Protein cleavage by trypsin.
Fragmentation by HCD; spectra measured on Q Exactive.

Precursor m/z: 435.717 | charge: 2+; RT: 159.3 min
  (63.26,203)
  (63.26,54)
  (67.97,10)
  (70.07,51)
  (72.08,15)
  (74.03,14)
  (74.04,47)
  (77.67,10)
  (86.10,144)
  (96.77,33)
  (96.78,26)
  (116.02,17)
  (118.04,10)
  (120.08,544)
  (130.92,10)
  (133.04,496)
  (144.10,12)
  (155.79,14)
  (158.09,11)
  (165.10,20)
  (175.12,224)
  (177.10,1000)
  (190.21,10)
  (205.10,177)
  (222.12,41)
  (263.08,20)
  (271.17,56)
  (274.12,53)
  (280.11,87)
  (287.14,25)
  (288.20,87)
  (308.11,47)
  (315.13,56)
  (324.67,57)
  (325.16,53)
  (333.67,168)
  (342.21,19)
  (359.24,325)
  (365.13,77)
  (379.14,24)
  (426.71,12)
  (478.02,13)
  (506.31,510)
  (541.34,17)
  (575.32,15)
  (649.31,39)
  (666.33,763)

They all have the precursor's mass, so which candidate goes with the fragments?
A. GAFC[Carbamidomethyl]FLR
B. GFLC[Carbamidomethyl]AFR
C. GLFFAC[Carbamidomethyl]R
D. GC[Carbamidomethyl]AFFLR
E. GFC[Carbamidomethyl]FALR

E - GFC[Carbamidomethyl]FALR. Looking at matched b and y ions, we get 2 for A, 4 for B, 1 for C, 2 for D and 8 for E.

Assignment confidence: confident, 99%
Ions assigned:
86.10,imm L/I
120.08,imm F
133.04,imm C(cam)
158.09,y1-NH3
175.12,y1
177.10,a2
205.10,b2
271.17,y2-NH3
280.11,internal FC[Carbamidomethyl]-CO
288.20,y2
308.11,internal FC[Carbamidomethyl]
333.67,y5++
342.21,y3-NH3
359.24,y3
365.13,b3
379.14,internal C[Carbamidomethyl]FA
426.71,prec-H2O++
506.31,y4
649.31,y5-NH3
666.33,y5